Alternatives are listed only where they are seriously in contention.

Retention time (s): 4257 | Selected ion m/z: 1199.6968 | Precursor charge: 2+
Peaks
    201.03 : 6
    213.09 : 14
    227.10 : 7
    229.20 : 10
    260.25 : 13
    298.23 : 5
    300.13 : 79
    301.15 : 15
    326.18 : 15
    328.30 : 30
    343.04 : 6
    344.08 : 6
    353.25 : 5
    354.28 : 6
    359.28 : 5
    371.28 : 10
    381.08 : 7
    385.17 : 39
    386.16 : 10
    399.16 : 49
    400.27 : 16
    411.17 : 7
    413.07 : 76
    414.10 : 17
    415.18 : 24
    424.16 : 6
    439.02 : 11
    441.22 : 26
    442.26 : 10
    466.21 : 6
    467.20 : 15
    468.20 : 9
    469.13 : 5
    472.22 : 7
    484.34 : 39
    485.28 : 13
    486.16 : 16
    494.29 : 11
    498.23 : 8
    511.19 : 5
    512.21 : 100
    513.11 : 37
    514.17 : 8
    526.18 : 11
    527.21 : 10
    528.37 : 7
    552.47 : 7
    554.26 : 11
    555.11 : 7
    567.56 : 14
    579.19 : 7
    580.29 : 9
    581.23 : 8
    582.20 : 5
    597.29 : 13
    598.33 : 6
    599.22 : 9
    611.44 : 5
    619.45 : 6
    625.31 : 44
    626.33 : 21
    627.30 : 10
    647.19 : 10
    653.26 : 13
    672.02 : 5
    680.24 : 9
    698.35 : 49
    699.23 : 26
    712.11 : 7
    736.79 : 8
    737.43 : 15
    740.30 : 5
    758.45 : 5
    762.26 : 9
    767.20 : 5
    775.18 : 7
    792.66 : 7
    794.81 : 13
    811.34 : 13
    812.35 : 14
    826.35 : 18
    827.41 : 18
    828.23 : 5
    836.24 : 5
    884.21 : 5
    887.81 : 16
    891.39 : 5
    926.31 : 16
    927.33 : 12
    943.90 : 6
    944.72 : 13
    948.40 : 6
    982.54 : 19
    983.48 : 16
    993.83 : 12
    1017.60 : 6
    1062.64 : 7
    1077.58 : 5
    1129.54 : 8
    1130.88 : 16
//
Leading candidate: LADLVLWDPVFFGVKPELVLK (firm, 99%)
Modifications: none | Monoisotopic mass: 2397.3712 Da | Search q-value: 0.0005 | Measured neutral mass: 2397.379 Da | Residues whose order the peaks leave open: L1-D3, P9-F11, G13-V14, P16-E17, L20-K21
Annotated peaks:
* 260.25 = y2
* 300.13 = b3
* 359.28 = y3
* 385.17 = a4
* 413.07 = b4
* 414.10 = b4 M+1
* 472.22 = y4
* 494.29 = b5-18
* 512.21 = b5
* 513.11 = b5 M+1
* 597.29 = a6
* 625.31 = b6
* 626.33 = b6 M+1
* 698.35 = y6
* 699.23 = y6 M+1
* 811.34 = b7
* 826.35 = y7
* 926.31 = b8
* 982.54 = y9
* 1129.54 = y10

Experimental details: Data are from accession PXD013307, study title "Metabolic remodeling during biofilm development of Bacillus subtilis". The sample under study is from Bacillus subtilis subsp. subtilis NCIB 3610 = ATCC 6051 = DSM 10. Experimental condition: strain: NCIB 3610; material: pellicle biofilm cells; time: 32 h. Protein cleavage by trypsin. Precursor fragmentation: HCD. MS2 resolution: low (0.5 m/z tolerance).